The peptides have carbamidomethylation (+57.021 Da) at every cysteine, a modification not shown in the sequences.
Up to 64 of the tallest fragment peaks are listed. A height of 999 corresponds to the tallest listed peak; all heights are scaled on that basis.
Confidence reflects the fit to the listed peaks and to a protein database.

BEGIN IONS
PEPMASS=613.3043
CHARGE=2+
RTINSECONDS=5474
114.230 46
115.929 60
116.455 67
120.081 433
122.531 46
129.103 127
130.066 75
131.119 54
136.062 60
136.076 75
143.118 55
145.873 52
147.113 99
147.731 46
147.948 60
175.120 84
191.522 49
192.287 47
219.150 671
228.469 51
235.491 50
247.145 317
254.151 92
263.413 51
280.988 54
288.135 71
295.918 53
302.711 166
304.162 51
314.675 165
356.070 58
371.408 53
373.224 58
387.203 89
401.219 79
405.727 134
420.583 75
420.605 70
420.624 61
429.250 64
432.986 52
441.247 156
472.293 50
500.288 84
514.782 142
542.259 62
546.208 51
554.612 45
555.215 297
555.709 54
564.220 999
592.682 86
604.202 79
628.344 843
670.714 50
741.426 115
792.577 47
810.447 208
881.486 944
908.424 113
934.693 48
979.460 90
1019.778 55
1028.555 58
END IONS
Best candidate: VFAS(ph)LPQVER
Confidence: 99%
PTMs: phosphorylation on S4
Molecular formula: C52H85N14O18P
Backbone bonds with an ion: 6 of 9
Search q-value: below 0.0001
Protein: WD repeat-containing protein 1 (WDR1, O75083)
Location: 8-17
Precursor neutral mass: 1224.594 Da
Order not fixed by the main ion series: V1-F2, P6-V8
Annotated peaks:
881.49  y8-H3PO4+
628.34  y5+
219.15  a2+
120.08  imm F
247.15  b2+
810.45  y7-H3PO4+
314.68  y5++
441.25  y8-H3PO4++
514.78  y9-H3PO4++
405.73  y7-H3PO4++
741.43  y6+
908.42  y7+
979.46  y8+
387.20  b4-H3PO4+
175.12  y1+
500.29  b5-H3PO4+
1028.56  y9-H3PO4+
304.16  y2+

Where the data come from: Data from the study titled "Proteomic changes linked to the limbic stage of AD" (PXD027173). Organism of origin: Homo sapiens. The sample: material: brain tissue, perirhinal cortex; clinical group: Alzheimer's disease (Braak stage III-IV); extract: Fe(III)-IMAC phosphopeptide enrichment. Protein cleavage by trypsin. The measurements used Q Exactive HF as the mass spectrometer and HCD for fragmentation.